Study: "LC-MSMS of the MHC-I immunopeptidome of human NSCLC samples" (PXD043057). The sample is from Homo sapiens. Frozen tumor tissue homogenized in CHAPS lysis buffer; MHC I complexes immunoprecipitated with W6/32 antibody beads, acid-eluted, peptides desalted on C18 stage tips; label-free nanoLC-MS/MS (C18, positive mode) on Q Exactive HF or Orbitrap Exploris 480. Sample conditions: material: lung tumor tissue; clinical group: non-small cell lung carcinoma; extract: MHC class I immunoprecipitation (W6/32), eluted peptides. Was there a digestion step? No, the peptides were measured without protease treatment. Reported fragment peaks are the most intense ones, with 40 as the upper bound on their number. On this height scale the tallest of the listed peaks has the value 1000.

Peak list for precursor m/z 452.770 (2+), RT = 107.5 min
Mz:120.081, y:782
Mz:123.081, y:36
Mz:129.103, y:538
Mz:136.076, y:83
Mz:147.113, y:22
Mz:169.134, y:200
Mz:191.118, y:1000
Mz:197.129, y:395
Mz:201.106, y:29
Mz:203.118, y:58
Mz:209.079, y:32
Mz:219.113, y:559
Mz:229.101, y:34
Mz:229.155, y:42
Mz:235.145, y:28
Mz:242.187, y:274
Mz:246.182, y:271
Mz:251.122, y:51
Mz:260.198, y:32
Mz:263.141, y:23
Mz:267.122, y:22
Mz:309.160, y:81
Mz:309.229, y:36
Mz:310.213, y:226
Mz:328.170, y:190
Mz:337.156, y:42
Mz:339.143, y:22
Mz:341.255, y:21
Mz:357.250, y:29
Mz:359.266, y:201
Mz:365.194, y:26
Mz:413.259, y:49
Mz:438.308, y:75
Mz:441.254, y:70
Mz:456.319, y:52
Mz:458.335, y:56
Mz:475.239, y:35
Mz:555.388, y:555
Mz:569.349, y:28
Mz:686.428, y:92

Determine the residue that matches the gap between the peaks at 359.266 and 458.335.
The spacing of 99.069 matches valine (V), whose residue mass is 99.068.

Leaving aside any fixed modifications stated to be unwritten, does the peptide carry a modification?
Modifications to report: none.

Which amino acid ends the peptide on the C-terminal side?
Valine (V)

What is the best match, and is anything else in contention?
AFMPVLKV
Posterior probability: 0.99

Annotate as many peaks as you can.
246.182 = y2 | 359.266 = y3 | 458.335 = y4 | 555.388 = y5 | 686.428 = y6 | 219.113 = b2 | 229.155 = y2-NH3 | 341.255 = y3-H2O | 191.118 = a2 | 169.134 = PV-CO internal | 197.129 = PV internal | 201.106 = MP-CO internal | 229.101 = MP internal | 242.187 = LK internal | 310.213 = PVL internal | 328.170 = MPV internal | 438.308 = PVLK internal | 441.254 = MPVL internal | 475.239 = FMPV internal | 120.081 = immonium F